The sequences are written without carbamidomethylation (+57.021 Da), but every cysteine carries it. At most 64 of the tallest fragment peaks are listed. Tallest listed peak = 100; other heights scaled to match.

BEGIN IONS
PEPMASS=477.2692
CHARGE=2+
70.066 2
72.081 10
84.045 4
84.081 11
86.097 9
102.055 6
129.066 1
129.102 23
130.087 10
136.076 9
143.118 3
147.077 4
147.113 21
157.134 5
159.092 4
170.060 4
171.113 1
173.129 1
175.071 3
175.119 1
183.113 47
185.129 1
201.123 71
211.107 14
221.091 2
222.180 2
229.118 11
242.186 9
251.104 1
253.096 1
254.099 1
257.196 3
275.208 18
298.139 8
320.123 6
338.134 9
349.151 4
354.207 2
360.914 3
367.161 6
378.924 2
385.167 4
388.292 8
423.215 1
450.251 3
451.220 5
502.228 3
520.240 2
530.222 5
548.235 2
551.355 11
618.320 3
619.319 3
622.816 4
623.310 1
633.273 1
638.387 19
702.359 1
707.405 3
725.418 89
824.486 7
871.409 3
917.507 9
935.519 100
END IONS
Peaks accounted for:
- 147.113: y1
- 275.208: y2
- 388.292: y3
- 551.355: y4
- 638.387: y5
- 725.418: y6
- 824.486: y7
- 229.118: b2
- 129.102: y1-H2O
- 130.087: y1-NH3
- 257.196: y2-H2O
- 707.405: y6-H2O
- 354.207: y6-H2O^2
- 211.107: b2-H2O
- 298.139: b3-H2O
- 385.167: b4-H2O
- 548.235: b5-H2O
- 102.055: a1
- 201.123: a2
- 147.077: SS-CO internal
- 175.071: SS internal
- 242.186: LK internal
- 251.104: SY internal
- 320.123: SSY-H2O internal
- 338.134: SSY internal
- 451.220: SSYL internal
- 72.081: imm. V
- 84.045: imm. E-H2O
- 84.081: imm. K-NH3
- 86.097: imm. L/I
- 136.076: imm. Y
Proposed peptide: EVSSYLKK
Confidence: 99%
Next best: nothing close
Molecular formula: C43H72N10O14
Precursor error: +0.9 ppm
Backbone bonds with an ion: 7 of 7
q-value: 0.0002
Measured neutral mass: 952.524 Da

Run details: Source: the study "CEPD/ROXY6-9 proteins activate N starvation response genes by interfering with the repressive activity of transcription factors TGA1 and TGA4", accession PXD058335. organism=Arabidopsis thaliana. Digestion protease: trypsin. For these measurements the instrument was Q Exactive HF. Fragments with a clear isotope pattern were recalculated as singly charged ions.